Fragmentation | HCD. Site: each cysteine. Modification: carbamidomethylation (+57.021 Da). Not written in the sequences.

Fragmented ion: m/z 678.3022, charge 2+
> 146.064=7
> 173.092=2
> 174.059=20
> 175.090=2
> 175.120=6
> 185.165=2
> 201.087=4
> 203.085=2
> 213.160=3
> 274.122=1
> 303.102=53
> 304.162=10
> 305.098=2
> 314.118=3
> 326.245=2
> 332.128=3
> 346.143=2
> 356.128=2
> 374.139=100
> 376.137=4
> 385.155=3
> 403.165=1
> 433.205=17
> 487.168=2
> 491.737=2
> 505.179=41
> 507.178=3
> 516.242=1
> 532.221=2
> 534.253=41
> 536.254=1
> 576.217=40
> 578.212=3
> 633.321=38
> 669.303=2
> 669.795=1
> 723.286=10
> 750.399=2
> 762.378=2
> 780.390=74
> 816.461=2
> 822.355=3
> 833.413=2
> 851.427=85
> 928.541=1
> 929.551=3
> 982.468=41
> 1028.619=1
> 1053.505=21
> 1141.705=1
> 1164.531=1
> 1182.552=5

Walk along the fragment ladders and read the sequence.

The neutral mass calculated from the precursor m/z 678.3022 and charge 2+ is 1354.590 Da.

y-ion ladder, read starting at the C-terminus, from H2O plus a proton (19.018):
y1 175.120: +156.102 = R
y2 304.162: +129.042 = E
y3 433.205: +129.043 = E
y4 534.253: +101.048 = T
y5 633.321: +99.068 = V
y6 780.390: +147.069 = F
y7 851.427: +71.037 = A
y8 982.468: +131.041 = M
y9 1053.505: +71.037 = A
y10 1182.552: +129.047 = E
Last y ion to MH+: 173.05 = M with the terminal +42.01

b series, N-terminal residue first, counted from a proton (1.007):
b1 174.059: +173.052 = M with the terminal +42.01
b2 303.102: +129.043 = E
b3 374.139: +71.037 = A
b4 505.179: +131.040 = M
b5 576.217: +71.038 = A
b6 723.286: +147.069 = F
b7 822.355: +99.069 = V

Record: peptide [Acetyl]-MEAMAFVTEER, matched; mass 1354.590 Da, calculated.

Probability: 0.99
Labelled peaks: 374.14: b3; 851.43: y7; 780.39: y6; 303.10: b2; 982.47: y8; 505.18: b4; 534.25: y4; 576.22: b5; 633.32: y5; 1053.51: y9; 174.06: b1; 433.21: y3; 304.16: y2; 723.29: b6; 146.06: a1; 175.12: y1; 1182.55: y10; 201.09: internal EA; 822.36: b7; 314.12: internal EAM-H2O; 332.13: internal EAM; 346.14: a3; 491.74: y8²⁺; 203.09: internal AM; 356.13: b3-H2O; 762.38: y6-H2O; 669.30: precursor-H2O²⁺; 833.41: y7-H2O; 175.09: internal AM-CO; 487.17: b4-H2O; 173.09: internal EA-CO; 1164.53: y10-H2O; 274.12: internal AMA; 403.17: internal EAMA; 516.24: y4-H2O; 669.80: precursor-NH3²⁺